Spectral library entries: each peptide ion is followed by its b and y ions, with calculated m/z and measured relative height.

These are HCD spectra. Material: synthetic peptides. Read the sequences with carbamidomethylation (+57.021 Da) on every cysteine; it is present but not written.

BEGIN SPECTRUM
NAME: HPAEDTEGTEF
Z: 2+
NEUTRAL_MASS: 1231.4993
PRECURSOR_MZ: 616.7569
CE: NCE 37
m/z  Height (%)  assignment
166.086  100  y1
235.119  90  b2
295.129  4  y2
306.156  7  b3
326.140  2  b6²⁺
390.662  3  b7²⁺
419.172  2  b8²⁺
435.199  13  b4
550.226  22  b5
651.273  32  b6
780.316  23  b7
837.337  26  b8
938.385  16  b9
1067.428  7  b10
END SPECTRUM

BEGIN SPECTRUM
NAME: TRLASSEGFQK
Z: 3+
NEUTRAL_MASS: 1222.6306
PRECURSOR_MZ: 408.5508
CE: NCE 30
m/z  Height (%)  assignment
147.113  37  y1
211.624  3  y3²⁺
240.134  17  y4²⁺
265.158  2  b5²⁺
275.171  21  y2
371.240  34  b3
422.240  13  y3
442.277  71  b4
479.261  100  y4
529.309  44  b5
608.304  34  y5
616.341  35  b6
695.336  21  y6
745.384  4  b7
782.368  8  y7
802.405  8  b8
END SPECTRUM

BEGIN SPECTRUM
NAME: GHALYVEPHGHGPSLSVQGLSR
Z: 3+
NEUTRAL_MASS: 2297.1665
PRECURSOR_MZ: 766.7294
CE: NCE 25
m/z  Height (%)  assignment
175.119  4  y1
195.088  64  b2
262.151  1  y2
266.125  60  b3
379.209  29  b4
542.272  21  b5
550.807  3  y11²⁺
560.315  3  y5
599.791  11  b11²⁺
619.336  3  y12²⁺
628.302  5  b12²⁺
641.341  9  b6
647.847  9  y13²⁺
659.383  3  y6
716.376  4  y14²⁺
746.416  4  y7
764.903  59  y15²⁺
770.383  16  b7
829.424  13  y16²⁺
878.958  45  y17²⁺
960.490  68  y18²⁺
1004.495  7  b9
1017.032  57  y19²⁺
1019.019  3  b20²⁺
1043.584  8  y10
1052.550  100  y20²⁺
1061.516  3  b10
1100.606  16  y11
1294.686  3  y13
END SPECTRUM

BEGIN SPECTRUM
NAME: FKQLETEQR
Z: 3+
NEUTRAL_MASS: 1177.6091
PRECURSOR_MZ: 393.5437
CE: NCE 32
m/z  Height (%)  assignment
175.119  34  y1
267.138  6  y4²⁺
276.171  25  b2
303.178  90  y2
388.201  2  y6²⁺
404.229  34  b3
432.220  49  y3
517.313  12  b4
533.268  100  y4
646.356  2  b5
662.310  14  y5
775.394  8  y6
903.453  4  y7
END SPECTRUM

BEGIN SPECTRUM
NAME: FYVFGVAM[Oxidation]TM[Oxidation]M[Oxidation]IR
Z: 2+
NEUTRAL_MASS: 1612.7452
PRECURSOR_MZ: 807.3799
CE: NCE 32
m/z  Height (%)  assignment
175.119  9  y1
288.203  3  y2
311.139  100  b2
410.207  24  b3
435.238  3  y3
451.201  4  y7²⁺
500.735  1  y8²⁺
529.246  2  y9²⁺
557.276  2  b4
582.274  5  y4
602.780  8  y10²⁺
614.297  4  b5
652.314  2  y11²⁺
683.321  10  y5
830.357  9  y6
901.394  26  y7
1000.462  6  y8
1057.484  20  y9
1204.552  14  y10
1303.621  4  y11
END SPECTRUM

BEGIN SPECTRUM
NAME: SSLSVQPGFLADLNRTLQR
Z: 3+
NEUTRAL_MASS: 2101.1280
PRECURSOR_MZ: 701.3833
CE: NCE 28
m/z  Height (%)  assignment
175.071  5  b2
288.155  4  b3
375.187  6  b4
450.772  2  y7²⁺
474.256  2  b5
543.804  2  y9²⁺
600.346  2  y10²⁺
602.314  2  b6
702.391  6  y12²⁺
750.918  100  y13²⁺
814.947  47  y14²⁺
864.481  27  y15²⁺
907.997  46  y16²⁺
964.539  7  y17²⁺
END SPECTRUM